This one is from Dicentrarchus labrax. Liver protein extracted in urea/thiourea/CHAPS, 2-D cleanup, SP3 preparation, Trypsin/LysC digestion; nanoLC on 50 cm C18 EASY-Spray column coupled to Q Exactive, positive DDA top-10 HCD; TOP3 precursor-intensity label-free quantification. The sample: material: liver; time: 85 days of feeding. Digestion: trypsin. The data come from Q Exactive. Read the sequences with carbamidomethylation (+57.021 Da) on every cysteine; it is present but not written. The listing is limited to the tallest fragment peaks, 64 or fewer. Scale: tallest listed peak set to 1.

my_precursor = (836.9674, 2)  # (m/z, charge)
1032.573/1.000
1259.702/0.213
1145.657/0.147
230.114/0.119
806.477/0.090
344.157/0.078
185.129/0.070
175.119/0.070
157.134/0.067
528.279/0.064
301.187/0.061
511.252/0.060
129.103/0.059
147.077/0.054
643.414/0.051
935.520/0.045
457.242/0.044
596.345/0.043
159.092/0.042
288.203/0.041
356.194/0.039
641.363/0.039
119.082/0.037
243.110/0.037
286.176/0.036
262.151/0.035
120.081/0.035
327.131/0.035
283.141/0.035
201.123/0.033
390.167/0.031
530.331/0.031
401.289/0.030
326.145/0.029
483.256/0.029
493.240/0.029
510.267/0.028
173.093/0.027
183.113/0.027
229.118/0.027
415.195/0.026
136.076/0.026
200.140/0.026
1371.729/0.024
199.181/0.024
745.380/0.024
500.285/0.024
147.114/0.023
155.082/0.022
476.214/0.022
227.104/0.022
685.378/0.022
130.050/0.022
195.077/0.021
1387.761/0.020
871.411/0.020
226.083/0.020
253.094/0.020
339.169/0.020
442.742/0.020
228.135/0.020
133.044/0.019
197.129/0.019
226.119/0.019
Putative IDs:
* IATQNLPEYLELLR (99%)
Chemical formula: C76H125N19O23 | Precursor error: +0.4 ppm | Share of listed intensity explained: 76% | Cleavages seen: 12 of 13 | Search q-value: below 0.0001 | Protein's organism: Dicentrarchus labrax | Observed mass: 1671.920 Da
Ions assigned: 136.076 = imm Y | 155.082 = internal-AT-H2O | 157.134 = a2 | 173.093 = internal-AT | 175.119 = y1 | 185.129 = b2 | 200.140 = internal-NL-CO | 227.104 = internal-PE | 228.135 = internal-NL | 230.114 = internal-TQ | 243.110 = internal-QN | 286.176 = b3 | 288.203 = y2 | 326.145 = internal-TQN-H2O | 344.157 = internal-TQN | 356.194 = internal-QNL | 390.167 = internal-PEY | 401.289 = y3 | 415.195 = internal-ATQN | 457.242 = internal-TQNL | 500.285 = a5 | 510.267 = b5-H2O | 511.252 = b5-NH3 | 528.279 = b5 | 530.331 = y4 | 641.363 = b6 | 643.414 = y5 | 685.378 = y11-H2O++ | 745.380 = internal-PEYLEL | 806.477 = y6 | 935.520 = y7 | 1032.573 = y8 | 1145.657 = y9 | 1259.702 = y10 | 1387.761 = y11